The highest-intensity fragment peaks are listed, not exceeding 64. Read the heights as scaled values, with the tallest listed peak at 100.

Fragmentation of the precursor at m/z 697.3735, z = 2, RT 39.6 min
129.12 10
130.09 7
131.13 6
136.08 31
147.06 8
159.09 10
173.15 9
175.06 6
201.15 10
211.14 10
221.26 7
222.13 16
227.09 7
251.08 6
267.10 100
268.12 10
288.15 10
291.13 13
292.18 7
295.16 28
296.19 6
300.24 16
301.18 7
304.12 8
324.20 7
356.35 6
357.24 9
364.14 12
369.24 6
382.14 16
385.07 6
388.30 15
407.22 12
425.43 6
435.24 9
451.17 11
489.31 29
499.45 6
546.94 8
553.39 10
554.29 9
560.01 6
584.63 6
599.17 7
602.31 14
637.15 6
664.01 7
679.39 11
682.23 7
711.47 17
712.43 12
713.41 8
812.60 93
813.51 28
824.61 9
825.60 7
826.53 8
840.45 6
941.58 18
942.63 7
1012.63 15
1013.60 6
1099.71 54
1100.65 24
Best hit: MYSAEPLITGAIK
Match probability: 99%
Other candidates: none
Mods: none
Molecular formula: C63H104N14O19S
Calculated monoisotopic mass: 1392.7323 Da
Error: +0.1 ppm
Intensity explained: 59%
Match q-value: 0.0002
Protein match: Uncharacterized protein (Ccel_0297, B8I5A4)
Neutral mass: 1392.732 Da
Order not shown by the fragments: M1-Y2, G10-I12
Peak assignments:
a2: 267.10
y8: 812.60
y11: 1099.71
imm. Y: 136.08
y5: 489.31
b2: 295.16
y8 iso1: 813.51
y11 iso1: 1100.65
y9: 941.58
b3: 382.14
y4: 388.30
y10: 1012.63
y6: 602.31
b3-18: 364.14
b6: 679.39
y1-18: 129.12
b4-18: 435.24
y1: 147.06
y9 iso1: 942.63
y10 iso1: 1013.60

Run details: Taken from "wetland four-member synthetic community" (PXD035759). Sample details: organism: Ruminiclostridium cellulolyticum + Desulfovibrio vulgaris + Methanospirillum hungatei + Methanosaeta concilii; strain: H10 + Hildenborough + JF-1 + GP6; material: cells (quad-culture cell pellet); medium: modified VM medium with 10 g/L cellulose. Digestion: trypsin. Peptides were fragmented with HCD and the spectra were recorded on LTQ Orbitrap Elite. Fragment tolerance: 0.5 m/z.